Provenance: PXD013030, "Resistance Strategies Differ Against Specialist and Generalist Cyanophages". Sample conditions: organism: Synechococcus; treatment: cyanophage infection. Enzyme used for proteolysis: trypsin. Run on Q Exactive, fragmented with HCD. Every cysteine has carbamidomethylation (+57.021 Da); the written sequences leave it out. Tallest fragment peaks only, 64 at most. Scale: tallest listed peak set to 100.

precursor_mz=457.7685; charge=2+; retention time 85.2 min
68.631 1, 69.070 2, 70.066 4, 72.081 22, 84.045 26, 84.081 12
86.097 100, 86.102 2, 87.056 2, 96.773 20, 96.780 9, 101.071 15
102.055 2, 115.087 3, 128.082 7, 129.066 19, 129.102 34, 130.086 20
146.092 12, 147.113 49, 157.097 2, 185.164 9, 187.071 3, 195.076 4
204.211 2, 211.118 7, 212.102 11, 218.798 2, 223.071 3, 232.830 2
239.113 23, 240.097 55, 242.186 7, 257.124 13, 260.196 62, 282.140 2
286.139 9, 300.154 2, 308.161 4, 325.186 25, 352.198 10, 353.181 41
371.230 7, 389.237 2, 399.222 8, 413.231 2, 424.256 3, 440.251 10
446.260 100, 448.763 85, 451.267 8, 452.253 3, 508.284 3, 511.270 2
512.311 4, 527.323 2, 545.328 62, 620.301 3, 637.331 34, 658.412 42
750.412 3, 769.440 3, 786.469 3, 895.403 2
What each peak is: y1 (147.11), y2 (260.20), y3 (389.24), y4 (446.26), y5 (545.33), y6 (658.41), y7 (786.47), b2 (257.12), y1-H2O (129.10), y1-NH3 (130.09), y2-H2O (242.19), y3-H2O (371.23), y5-H2O (527.32), y7-NH3 (769.44), b2-H2O (239.11), b2-NH3 (240.10), b3-H2O (352.20), b3-NH3 (353.18), b4-H2O (451.27), b4-NH3 (452.25), b5-H2O (508.28), b6-H2O (637.33), b7-H2O (750.41), a1 (101.07), parent-H2O²⁺ (448.76), internal VG (157.10), internal GE (187.07), internal VGE (286.14), internal GEL (300.15), internal IVGE (399.22), Imm-V (72.08), Imm-E-H2O (84.05), Imm-K-NH3 (84.08), Imm-L/I (86.10), Imm-E (102.06)
Assignment: QQIVGELK [99%]
Mods: none | Theoretical neutral mass: 913.5233 Da | Precursor mass error: -0.9 ppm | Intensity explained: 83% | Bond coverage: 7 of 7